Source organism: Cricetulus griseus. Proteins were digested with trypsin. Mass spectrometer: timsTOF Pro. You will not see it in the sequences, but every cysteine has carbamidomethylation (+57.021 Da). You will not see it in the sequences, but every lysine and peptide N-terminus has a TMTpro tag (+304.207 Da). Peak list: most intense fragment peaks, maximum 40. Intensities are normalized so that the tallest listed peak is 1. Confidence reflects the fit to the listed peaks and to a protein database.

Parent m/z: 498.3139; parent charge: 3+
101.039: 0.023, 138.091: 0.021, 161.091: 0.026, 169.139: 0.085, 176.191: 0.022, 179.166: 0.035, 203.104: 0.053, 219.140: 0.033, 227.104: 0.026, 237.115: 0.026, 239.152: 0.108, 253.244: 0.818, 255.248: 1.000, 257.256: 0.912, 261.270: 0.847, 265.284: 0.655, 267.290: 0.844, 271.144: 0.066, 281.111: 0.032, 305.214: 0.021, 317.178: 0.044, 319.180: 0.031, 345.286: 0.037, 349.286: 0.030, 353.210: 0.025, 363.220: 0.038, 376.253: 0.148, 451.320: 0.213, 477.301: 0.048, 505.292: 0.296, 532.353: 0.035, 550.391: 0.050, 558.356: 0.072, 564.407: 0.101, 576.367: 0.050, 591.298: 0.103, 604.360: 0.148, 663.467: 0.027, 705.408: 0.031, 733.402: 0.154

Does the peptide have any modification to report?
No modifications to list.

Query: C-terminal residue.
Lysine, i.e. K.

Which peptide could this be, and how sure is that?
AEVEPVIK
Confidence in the match: almost certain, 99%

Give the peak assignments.
| m/z | ion |
|---|---|
| 305.21 | whole tag |
| 376.25 | b(1) |
| 451.32 | y(1) |
| 477.30 | a(2) |
| 505.29 | b(2) |
| 564.41 | y(2) |
| 576.37 | a(3) |
| 604.36 | b(3) |
| 663.47 | y(3) |
| 705.41 | a(4) |
| 733.40 | b(4) |